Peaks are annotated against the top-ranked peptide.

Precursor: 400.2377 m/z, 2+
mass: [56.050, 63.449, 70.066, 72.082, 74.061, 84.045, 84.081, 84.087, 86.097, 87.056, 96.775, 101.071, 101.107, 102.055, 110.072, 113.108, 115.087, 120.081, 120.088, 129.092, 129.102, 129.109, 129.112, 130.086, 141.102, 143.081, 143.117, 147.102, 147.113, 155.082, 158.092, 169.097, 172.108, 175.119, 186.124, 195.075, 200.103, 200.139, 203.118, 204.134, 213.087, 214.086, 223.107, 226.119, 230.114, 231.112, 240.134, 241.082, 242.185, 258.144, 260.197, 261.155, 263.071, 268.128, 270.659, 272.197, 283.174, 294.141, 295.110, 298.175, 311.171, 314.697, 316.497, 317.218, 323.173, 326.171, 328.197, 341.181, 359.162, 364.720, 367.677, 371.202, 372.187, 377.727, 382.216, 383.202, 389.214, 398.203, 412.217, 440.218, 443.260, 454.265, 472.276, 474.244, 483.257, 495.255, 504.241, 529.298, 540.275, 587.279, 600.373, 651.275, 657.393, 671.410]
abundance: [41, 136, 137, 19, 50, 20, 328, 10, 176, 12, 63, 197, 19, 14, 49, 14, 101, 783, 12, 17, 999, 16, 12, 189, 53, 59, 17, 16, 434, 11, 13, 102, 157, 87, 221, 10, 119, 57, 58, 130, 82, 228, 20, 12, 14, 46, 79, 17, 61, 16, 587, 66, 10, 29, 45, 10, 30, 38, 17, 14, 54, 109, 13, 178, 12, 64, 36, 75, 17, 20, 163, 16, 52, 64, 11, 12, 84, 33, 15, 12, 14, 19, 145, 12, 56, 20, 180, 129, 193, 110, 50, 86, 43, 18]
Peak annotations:
  147.113 y1
  260.197 y2
  472.276 y4
  600.373 y5
  671.410 y6
  200.103 b2
  328.197 b3
  540.275 b5
  129.102 y1-H2O
  130.086 y1-NH3
  242.185 y2-H2O
  454.265 y4-H2O
  311.171 b3-NH3
  101.071 a1
  172.108 a2
  326.171 internal-PDI
  341.181 internal-KPD
  412.217 internal-AKPD
  70.066 Imm-P
  84.081 Imm-K-NH3
  86.097 Imm-L/I
  101.107 Imm-K
Best match: [Carbamidomethyl]-AAKPDIK (possible)
Observed mass: 798.461 Da

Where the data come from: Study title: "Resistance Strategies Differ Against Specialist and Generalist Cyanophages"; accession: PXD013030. The protease used was trypsin. Spectra were acquired by HCD fragmentation; the instrument was Q Exactive.